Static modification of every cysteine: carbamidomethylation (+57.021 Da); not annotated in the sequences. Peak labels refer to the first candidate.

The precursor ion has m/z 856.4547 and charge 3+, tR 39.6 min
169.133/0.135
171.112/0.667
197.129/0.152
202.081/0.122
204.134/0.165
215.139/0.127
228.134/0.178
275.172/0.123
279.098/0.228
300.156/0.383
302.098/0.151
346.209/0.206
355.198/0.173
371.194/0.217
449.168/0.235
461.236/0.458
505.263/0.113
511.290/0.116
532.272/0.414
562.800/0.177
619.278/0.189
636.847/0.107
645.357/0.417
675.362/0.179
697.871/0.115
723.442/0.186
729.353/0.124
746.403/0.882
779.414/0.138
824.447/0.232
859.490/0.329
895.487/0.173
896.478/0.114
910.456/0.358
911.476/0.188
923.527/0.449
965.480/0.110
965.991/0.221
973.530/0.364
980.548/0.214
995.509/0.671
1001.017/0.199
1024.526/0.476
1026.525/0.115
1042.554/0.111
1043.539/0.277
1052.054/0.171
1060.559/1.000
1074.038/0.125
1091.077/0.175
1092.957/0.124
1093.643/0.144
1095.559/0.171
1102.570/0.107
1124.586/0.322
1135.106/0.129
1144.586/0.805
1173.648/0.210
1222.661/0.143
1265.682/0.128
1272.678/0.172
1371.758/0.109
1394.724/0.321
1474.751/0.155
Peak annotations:
mz,ion
275.172,y2 +QK
346.209,y3 +A
461.236,y4 +D
532.272,y5 +A
645.357,y6 +L
746.403,y7 +T
859.490,y8 +L
973.530,y9 +N
1060.559,y10 +S
1173.648,y11 +I
1474.751,y14 +GDE
171.112,b2 +AV
300.156,b3 +E
371.194,b4 +A
824.447,b8
923.527,b9 +V
980.548,b10 +G
1093.643,b11 +L
1265.682,b13 +GD
1394.724,b14 +E
697.871,b14^2
911.476,b18^2
1042.554,y10-18
1043.539,y10-17
729.353,y14-17^2
1102.570,b22-18^2
197.129,internal LT-18
202.081,internal SN
215.139,internal LT
228.134,internal NL
302.098,internal GDE
355.198,internal PEK
Best match: AVEAPEKVVGLGDEISNLTLADAQK
Est. probability: 99%
Next best: none found
Modifications: none; Precursor mass error: -2.6 ppm

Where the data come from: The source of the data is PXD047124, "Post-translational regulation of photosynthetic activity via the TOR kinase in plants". Sample source (organism): Nicotiana benthamiana. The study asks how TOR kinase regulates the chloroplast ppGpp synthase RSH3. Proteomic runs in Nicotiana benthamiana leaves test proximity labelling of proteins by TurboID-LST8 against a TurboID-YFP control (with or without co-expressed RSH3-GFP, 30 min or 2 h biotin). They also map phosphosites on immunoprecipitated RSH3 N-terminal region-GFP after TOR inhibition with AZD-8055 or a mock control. Conditions of this sample: material: leaf. Enzymatic digestion was performed using trypsin. Instrument: Q Exactive, HCD.